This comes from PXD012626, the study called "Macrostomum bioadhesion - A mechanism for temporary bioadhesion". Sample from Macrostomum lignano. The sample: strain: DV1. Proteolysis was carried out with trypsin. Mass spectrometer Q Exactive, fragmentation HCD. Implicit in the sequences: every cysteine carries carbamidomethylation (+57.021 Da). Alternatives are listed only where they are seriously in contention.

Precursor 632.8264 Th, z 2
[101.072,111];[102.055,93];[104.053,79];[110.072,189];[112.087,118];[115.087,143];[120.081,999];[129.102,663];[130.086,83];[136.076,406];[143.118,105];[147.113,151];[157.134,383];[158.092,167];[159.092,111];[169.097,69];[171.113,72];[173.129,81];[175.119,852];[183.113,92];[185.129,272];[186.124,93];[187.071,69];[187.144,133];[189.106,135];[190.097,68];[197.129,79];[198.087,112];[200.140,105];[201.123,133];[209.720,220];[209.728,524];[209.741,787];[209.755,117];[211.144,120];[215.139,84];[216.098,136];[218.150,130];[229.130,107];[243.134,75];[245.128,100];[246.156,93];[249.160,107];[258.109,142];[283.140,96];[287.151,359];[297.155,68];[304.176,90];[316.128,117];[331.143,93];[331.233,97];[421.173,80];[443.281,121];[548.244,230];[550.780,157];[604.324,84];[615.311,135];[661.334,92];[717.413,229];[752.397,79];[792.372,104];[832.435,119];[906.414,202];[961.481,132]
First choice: FREDLMNIAR, probability 0.99
Elemental formula: C54H89N17O16S | Theoretical neutral mass: 1263.6394 Da | Error: -0.9 ppm | Intensity explained: 37% | Cleavages seen: 8 of 9 | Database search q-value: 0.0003
Ion assignments: 102.055: imm(E); 104.053: imm(M); 112.087: imm(R-NH3); 120.081: imm(F); 158.092: y1-NH3; 175.119: y1; 229.130: y2-NH3; 246.156: y2; 287.151: b2-NH3; 304.176: b2; 548.244: b4; 550.780: y9-NH3^2; 604.324: y5; 661.334: b5; 717.413: y6; 792.372: b6; 832.435: y7; 906.414: b7; 961.481: y8